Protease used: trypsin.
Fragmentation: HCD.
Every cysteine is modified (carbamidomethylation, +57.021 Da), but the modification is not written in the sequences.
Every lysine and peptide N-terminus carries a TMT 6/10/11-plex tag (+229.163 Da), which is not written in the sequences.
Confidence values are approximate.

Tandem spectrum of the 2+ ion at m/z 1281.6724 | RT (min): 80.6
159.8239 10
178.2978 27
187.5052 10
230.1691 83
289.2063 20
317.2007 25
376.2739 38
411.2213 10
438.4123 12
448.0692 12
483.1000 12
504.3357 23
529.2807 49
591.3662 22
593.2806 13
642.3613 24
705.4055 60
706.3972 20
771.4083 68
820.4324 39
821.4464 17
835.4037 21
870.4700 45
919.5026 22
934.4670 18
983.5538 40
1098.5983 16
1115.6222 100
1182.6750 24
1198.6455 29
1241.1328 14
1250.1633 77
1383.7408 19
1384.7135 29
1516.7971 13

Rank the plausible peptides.
SM(+15.99)EIEVLVDADPVVDNSQK
Confidence: 99%

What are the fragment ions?
* 230.17 = cleaved tag
* 289.21 = a1
* 317.20 = b1
* 376.27 = y1
* 411.22 = int(DPVV)
* 504.34 = y2
* 529.28 = b3-CH4SO
* 591.37 = y3
* 593.28 = b3
* 642.36 = b4-CH4SO
* 705.41 = y4
* 771.41 = b5-CH4SO
* 820.43 = y5
* 835.40 = b5
* 870.47 = b6-CH4SO
* 919.50 = y6
* 934.47 = b6
* 983.55 = b7-CH4SO
* 1098.60 = y8-NH3
* 1115.62 = y8

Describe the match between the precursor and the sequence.
That is an error of +0.1 ppm, since the calculated m/z is 1281.6723.

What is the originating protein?
Cytosolic acyl coenzyme A thioester hydrolase (Acot7, Q91V12, Mus musculus), residues 304 to 322.